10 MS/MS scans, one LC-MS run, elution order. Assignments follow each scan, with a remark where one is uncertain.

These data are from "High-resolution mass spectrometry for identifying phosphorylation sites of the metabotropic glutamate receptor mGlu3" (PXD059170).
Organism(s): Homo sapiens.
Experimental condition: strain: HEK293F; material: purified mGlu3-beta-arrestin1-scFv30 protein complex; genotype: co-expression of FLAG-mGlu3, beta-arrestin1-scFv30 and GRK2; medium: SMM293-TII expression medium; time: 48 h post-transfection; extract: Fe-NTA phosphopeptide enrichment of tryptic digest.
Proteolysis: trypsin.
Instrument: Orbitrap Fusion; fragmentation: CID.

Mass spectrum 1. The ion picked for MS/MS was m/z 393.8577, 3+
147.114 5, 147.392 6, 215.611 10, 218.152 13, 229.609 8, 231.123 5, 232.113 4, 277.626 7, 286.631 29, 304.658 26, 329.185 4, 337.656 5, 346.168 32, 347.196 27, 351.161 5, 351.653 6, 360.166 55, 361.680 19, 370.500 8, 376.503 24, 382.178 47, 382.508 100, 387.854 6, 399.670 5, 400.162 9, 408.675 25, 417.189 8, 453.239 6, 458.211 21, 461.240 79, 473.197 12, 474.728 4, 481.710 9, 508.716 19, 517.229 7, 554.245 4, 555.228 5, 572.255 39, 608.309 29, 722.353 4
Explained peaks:
147.114: y(1) +K
218.152: y(2) +A
347.196: y(3) +E
461.240: y(4) +N
231.123: y(4)++
608.309: y(5) +F
304.658: y(5)++
722.353: y(6) +N
361.680: y(6)++
474.728: y(8)++ +PE
232.113: b(2) +KC
458.211: b(4) +PE
229.609: b(4)++
572.255: b(5) +N
286.631: b(5)++
360.166: b(6)++ +F
417.189: b(7)++ +N
481.710: b(8)++ +E
517.229: b(9)++ +A
329.185: y(3)-H2O
554.245: b(5)-H2O
555.228: b(5)-NH3
277.626: b(5)-H2O++
351.161: b(6)-H2O++
351.653: b(6)-NH3++
408.675: b(7)-NH3++
473.197: b(8)-NH3++
508.716: b(9)-NH3++
387.854: precursor-H2O+++
Likeliest peptide: KCPENFNEAK [99%]
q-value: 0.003 | Observed mass: 1178.551 Da | Order not shown by the fragments: K1-C2, P3-E4

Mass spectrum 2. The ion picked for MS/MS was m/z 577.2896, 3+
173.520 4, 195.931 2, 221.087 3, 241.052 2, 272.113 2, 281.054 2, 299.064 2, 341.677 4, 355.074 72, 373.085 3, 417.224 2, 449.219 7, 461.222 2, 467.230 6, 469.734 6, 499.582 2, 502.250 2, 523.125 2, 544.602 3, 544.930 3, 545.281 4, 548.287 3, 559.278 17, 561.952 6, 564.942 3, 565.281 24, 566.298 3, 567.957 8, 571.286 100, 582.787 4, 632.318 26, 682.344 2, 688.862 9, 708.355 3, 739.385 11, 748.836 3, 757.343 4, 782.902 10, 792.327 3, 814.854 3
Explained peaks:
417.224: y(4)
545.281: y(5) +Q
682.344: y(6) +H
341.677: y(6)++
469.734: y(9)++ +NAA
582.787: y(11)++ +PE
632.318: y(12)++ +V
688.862: y(13)++ +I
739.385: y(14)++ +T
782.902: y(15)++ +S
467.230: b(4)
566.298: b(5) +V
461.222: y(9)-NH3++
449.219: b(4)-H2O
548.287: b(5)-H2O
571.286: precursor-H2O+++
Likeliest peptide: (+27.99)-HSTIVPENAAHQGANR [85%]
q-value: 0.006 | Observed mass: 1728.847 Da | Order not shown by the fragments: P6-E7, N8-A10, G13-R16

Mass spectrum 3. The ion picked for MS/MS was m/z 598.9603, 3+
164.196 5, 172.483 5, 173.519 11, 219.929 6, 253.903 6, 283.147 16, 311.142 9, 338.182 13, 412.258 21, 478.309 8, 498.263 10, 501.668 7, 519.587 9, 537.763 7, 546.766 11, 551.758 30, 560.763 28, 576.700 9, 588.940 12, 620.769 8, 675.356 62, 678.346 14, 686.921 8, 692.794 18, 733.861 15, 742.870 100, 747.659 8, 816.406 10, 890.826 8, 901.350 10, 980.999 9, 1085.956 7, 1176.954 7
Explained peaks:
675.356: y(6)
338.182: y(6)++
678.346: y(12)++
742.870: y(13)++ +E
816.406: y(14)++ +F
311.142: b(2) +YF
560.763: b(9)++
733.861: y(13)-H2O++
551.758: b(9)-H2O++
283.147: a(2)
Likeliest peptide: YFETQHQSVPQCLSK [90%]
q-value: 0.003 | Observed mass: 1793.859 Da | Order not shown by the fragments: T4-V9, P10-K15

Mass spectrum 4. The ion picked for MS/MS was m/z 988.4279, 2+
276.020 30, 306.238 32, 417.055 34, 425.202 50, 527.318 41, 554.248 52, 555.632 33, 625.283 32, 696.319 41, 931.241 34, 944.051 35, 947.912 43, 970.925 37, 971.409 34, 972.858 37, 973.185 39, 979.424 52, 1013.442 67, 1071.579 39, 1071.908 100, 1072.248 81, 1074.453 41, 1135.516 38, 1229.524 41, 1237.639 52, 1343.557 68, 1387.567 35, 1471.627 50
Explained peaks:
425.202: y(3) +FCR
554.248: y(4) +E
625.283: y(5) +A
696.319: y(6) +A
1013.442: y(9) +EST
1229.524: y(11) +SE
1343.557: y(12) +N
1471.627: y(14) +GA
1074.453: b(12)-H2O
979.424: precursor-H2O++
Likeliest peptide: ATGTSSGANSEESTAAEFCR [90%]
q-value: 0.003 | Observed mass: 1974.841 Da | Order not shown by the fragments: A1-S6, G7-A8, S10-E11, E12-T14, F18-R20

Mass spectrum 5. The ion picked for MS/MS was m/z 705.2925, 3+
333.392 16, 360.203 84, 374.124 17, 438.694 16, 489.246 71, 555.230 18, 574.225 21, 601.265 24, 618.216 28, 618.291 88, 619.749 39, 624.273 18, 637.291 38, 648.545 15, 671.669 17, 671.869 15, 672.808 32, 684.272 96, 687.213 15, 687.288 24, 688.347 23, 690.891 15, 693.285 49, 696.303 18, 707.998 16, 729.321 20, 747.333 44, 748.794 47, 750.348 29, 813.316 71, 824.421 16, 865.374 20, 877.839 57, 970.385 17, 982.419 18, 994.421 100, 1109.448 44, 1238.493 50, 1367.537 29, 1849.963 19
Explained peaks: no ion series assigned
Likeliest peptide: unidentified
Observed mass: 2112.856 Da

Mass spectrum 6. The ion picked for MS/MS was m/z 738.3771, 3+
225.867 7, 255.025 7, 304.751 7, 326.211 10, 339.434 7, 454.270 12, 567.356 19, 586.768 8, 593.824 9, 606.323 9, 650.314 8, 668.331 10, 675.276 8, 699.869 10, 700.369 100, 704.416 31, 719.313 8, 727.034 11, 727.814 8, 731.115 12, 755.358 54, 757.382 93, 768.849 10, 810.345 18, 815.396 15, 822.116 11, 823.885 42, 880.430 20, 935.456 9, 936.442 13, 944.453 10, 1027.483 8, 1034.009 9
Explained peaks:
700.369: y(6)
815.396: y(7) +D
1027.483: y(9) +PD
755.358: y(13)++
823.885: y(14)++ +H
880.430: y(15)++ +L
944.453: y(16)++ +Q
326.211: b(3) +(+27.99)-LAL
454.270: b(4) +Q
567.356: b(5) +L
704.416: b(6) +H
593.824: b(10)++
699.869: b(12)++ +PD
757.382: b(13)++ +D
1034.009: b(18)++
935.456: y(16)-H2O++
Likeliest peptide: (+27.99)-LALQLHPDRNPDDPQAQEK [35%]
Observed mass: 2212.109 Da

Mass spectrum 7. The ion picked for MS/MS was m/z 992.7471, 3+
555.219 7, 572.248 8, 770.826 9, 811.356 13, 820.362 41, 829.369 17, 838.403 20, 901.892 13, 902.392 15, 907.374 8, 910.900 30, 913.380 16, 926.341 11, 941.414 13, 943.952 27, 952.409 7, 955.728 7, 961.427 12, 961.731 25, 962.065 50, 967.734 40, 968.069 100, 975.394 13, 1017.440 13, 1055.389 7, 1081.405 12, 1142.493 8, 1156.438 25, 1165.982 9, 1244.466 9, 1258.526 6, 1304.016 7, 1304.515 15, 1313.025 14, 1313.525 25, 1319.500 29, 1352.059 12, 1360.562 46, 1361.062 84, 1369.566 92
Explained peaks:
926.341: y(8)
1055.389: y(9) +E
1156.438: y(10) +T
1319.500: y(11) +Y
572.248: b(7)
941.414: b(11)
1142.493: b(14) +GSG
555.219: b(7)-NH3
Likeliest peptide: SGNQGGAGPSQGSGGGTGGSVYTEDNDDDLYG [60%]
Observed mass: 2975.219 Da

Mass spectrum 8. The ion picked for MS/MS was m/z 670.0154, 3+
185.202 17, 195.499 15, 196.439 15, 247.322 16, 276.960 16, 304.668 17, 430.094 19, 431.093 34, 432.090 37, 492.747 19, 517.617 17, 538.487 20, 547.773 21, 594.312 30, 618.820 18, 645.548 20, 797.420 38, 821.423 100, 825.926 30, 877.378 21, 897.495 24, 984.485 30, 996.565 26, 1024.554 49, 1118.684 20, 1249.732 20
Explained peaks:
821.423: y(7)
984.485: y(8) +Y
492.747: y(8)++
797.420: b(6)
1024.554: b(8) +VQ
594.312: b(9)++ +Y
547.773: y(9)-H2O++
Likeliest peptide: (+27.99)-RELQELVQYPVEHPDK [25%]
Observed mass: 2007.024 Da

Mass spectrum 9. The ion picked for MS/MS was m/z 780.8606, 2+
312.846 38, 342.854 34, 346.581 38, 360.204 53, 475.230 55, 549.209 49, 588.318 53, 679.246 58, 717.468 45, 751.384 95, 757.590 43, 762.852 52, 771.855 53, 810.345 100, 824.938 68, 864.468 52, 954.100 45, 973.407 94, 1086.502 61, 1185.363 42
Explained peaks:
360.204: y(3) +GQR
475.230: y(4) +D
588.318: y(5) +L
751.384: y(6) +Y
864.468: y(7) +L
810.345: b(7)
973.407: b(8) +Y
1086.502: b(9) +L
679.246: b(6)-H2O
771.855: precursor-H2O++
Likeliest peptide: (+27.99)-TYGESMLYLDGQR [35%]
Observed mass: 1559.707 Da

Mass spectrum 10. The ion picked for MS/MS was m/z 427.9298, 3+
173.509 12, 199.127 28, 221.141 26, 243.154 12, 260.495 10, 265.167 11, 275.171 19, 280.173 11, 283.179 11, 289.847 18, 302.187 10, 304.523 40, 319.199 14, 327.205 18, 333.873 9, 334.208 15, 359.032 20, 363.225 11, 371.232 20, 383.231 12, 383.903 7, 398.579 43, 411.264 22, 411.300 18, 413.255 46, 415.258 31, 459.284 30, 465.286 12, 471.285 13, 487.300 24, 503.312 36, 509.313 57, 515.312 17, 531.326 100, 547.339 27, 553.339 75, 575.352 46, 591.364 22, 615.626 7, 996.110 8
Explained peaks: no ion series assigned
Likeliest peptide: none found
Observed mass: 1280.768 Da